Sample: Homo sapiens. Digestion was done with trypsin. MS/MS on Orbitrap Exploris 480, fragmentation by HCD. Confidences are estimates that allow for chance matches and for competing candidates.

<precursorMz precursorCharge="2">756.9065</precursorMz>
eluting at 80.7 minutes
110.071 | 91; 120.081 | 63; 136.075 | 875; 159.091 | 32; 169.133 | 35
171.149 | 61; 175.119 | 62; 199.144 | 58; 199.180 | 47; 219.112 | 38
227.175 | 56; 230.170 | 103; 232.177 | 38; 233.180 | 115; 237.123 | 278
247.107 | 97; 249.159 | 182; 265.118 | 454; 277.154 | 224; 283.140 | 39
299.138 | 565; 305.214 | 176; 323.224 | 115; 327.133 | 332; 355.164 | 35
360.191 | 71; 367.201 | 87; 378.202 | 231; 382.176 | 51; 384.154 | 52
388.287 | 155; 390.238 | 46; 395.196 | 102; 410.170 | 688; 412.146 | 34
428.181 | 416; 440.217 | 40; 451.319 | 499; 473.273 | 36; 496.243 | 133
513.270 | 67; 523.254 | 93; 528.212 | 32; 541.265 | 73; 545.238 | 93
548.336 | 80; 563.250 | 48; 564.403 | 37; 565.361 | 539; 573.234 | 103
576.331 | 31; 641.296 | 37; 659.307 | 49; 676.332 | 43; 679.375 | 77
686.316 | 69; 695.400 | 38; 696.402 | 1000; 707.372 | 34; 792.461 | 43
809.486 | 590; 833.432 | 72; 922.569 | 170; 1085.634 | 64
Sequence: YYTYLIMNK(tmtpro)
P(correct): 0.99
Modifications: a TMTpro tag on K9
Molecular formula: C66[13C]7H110N12[15N]2O18S
Theoretical neutral mass: 1511.8019 Da
Matched intensity: 78%
Protein match: Complement C3 (C3, P01024)
Position in protein: 489-497
Precursor neutral mass: 1511.798 Da
Fragment annotation:
| m/z | ion |
|---|---|
| 451.319 | y1 |
| 565.361 | y2 |
| 696.402 | y3 |
| 809.486 | y4 |
| 922.569 | y5 |
| 1085.634 | y6 |
| 327.133 | b2 |
| 428.181 | b3 |
| 548.336 | y2-17 |
| 679.375 | y3-17 |
| 792.461 | y4-17 |
| 410.170 | b3-18 |
| 573.234 | b4-18 |
| 686.316 | b5-18 |
| 299.138 | a2 |
| 199.180 | internal LI-28 |
| 227.175 | internal LI |
| 237.123 | internal YT-28 |
| 247.107 | internal YT-18 |
| 249.159 | internal YL-28 |
| 265.118 | internal YT |
| 277.154 | internal YL |
| 360.191 | internal TYL-18 |
| 378.202 | internal TYL |
| 390.238 | internal YLI |
| 541.265 | internal YTYL |
| 136.075 | imm. Y |
| 305.214 | tag ion |